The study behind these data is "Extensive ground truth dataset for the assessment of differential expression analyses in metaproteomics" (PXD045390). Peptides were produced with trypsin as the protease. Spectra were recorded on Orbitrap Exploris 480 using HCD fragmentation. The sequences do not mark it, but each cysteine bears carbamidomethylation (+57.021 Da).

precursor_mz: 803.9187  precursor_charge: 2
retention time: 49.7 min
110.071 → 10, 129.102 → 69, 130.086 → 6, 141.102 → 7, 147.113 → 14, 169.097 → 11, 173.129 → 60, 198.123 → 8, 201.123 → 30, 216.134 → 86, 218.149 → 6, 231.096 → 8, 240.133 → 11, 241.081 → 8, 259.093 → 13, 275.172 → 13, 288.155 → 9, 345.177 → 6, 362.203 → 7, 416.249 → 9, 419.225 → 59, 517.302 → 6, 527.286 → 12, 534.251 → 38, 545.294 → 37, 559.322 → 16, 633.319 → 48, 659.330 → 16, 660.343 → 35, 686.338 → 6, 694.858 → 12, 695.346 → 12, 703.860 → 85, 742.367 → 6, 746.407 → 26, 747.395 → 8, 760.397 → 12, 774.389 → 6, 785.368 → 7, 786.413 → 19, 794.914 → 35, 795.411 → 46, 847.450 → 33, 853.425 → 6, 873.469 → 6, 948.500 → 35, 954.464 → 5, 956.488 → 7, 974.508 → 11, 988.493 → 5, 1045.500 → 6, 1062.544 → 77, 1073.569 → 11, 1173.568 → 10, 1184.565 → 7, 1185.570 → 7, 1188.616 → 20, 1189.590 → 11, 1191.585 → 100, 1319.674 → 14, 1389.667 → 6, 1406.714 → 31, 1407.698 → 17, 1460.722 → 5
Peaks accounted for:
ion	m/z
y12	1191.59
int SK	216.13
y14²⁺	703.86
y11	1062.54
y1-H2O	129.10
a2	173.13
y5	419.23
y7	633.32
p-NH3²⁺	795.41
y6	534.25
b5	545.29
y13²⁺	660.34
p-H2O²⁺	794.91
y10	948.50
y9	847.45
y14	1406.71
b2	201.12
y8	746.41
b11	1188.62
b6	659.33
y1	147.11
y13	1319.67
y3	275.17
b5-H2O	527.29
y14-H2O²⁺	694.86
b14²⁺	695.35
b9	974.51
y12-H2O	1173.57
b4	416.25
b3	288.16
int SK-H2O	198.12
y4	362.20
b7-H2O	742.37
y1-NH3	130.09
y4-NH3	345.18
y2	218.15
b14-H2O²⁺	686.34
b15	1460.72
Candidate: SISKENTTIVDGSGAK
How sure: very strong
Modified residues: none
Molecular formula: C66H115N19O27
Error: +1.2 ppm
Bonds covered: 14 of 15
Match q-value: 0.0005
Observed mass: 1605.823 Da
Specificity: one end was not made by the enzyme
Order taken from the database: S1-I2